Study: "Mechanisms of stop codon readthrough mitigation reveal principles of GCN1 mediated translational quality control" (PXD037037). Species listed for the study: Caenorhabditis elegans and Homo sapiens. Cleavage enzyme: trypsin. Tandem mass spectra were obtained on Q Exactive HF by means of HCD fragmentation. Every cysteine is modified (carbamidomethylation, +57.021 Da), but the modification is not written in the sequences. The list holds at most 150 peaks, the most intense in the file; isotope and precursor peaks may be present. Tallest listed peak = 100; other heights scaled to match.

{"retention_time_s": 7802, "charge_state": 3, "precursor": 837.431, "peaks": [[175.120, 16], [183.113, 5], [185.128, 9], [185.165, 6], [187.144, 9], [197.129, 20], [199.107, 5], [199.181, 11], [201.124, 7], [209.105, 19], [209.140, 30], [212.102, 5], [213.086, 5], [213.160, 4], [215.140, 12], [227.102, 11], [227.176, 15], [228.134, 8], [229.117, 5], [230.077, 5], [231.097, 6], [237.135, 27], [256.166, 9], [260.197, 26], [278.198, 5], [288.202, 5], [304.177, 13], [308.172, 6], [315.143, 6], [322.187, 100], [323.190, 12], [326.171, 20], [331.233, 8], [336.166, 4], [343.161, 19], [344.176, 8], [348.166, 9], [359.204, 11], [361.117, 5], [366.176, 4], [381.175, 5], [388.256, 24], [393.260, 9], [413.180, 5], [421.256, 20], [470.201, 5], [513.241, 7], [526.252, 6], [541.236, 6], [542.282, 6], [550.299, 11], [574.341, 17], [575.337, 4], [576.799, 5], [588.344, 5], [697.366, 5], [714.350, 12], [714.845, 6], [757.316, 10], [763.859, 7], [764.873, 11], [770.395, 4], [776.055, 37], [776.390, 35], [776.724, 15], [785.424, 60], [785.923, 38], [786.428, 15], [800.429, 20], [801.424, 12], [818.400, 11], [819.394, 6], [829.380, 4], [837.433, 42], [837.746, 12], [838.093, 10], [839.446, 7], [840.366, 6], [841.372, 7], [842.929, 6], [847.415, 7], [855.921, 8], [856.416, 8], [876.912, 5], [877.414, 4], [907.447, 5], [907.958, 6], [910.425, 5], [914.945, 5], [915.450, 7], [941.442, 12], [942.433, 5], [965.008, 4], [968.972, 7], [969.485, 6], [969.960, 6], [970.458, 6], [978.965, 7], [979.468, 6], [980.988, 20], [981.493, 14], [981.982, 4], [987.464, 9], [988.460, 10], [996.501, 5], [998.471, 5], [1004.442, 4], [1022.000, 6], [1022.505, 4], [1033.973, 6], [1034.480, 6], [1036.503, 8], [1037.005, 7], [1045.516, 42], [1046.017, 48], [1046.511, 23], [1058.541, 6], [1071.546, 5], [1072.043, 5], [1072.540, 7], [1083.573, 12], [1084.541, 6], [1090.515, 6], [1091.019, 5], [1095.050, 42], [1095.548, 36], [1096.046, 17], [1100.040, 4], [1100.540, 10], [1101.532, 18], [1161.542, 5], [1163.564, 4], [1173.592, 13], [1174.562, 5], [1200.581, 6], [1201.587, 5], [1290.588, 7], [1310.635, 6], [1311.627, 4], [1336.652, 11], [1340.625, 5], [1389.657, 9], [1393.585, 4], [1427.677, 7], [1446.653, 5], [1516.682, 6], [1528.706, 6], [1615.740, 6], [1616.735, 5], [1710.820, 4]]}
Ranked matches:
  LAHVEFEDVRIENGTPEWGALK - 99%
Modified residues: none; Chemical formula: C113H172N30O35; Monoisotopic mass: 2509.2601 Da; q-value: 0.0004; Source protein: glutathione transferase (gst-24, Q93694); Residues: 24-45; Organism: Caenorhabditis elegans; Precursor neutral mass: 2509.271 Da
Labelled peaks: b2 185.13, internal-TP 199.11, internal-VE-CO 201.12, internal-AH 209.11, internal-HV-CO 209.14, internal-PE 227.10, internal-VE 229.12, internal-HV 237.14, y2 260.20, b3-H2O 304.18, internal-AHV 308.17, internal-WGA 315.14, b3 322.19, b3 iso1 323.19, y3 331.23, internal-HVE-H2O 348.17, internal-HVE 366.18, y4 388.26, a4 393.26, internal-PEW 413.18, b4 421.26, internal-PEWG 470.20, b5 550.30, y5 574.34, b6 697.37, y20+++ 776.06, y20+++ iso1 776.39, y20+++ iso2 776.72, y14++ 785.42, y14++ iso1 785.92, y14++ iso2 786.43, y7 800.43, p+++ 837.43, y15++ 842.93, b15-NH3++ 847.42, b15++ 855.92, b15++ iso1 856.42, y16++ 907.45, b8 941.44, b17++ 968.97, y17++ 980.99, y17++ iso1 981.49, y18-H2O++ 1036.50, y18-H2O++ iso1 1037.01, y18++ 1045.52, y18++ iso1 1046.02, y18++ iso2 1046.51, b19++ 1090.52, b19++ iso1 1091.02, y19++ 1095.05, y19++ iso1 1095.55, y19++ iso2 1096.05, y20++ 1163.56, b21-H2O++ 1173.59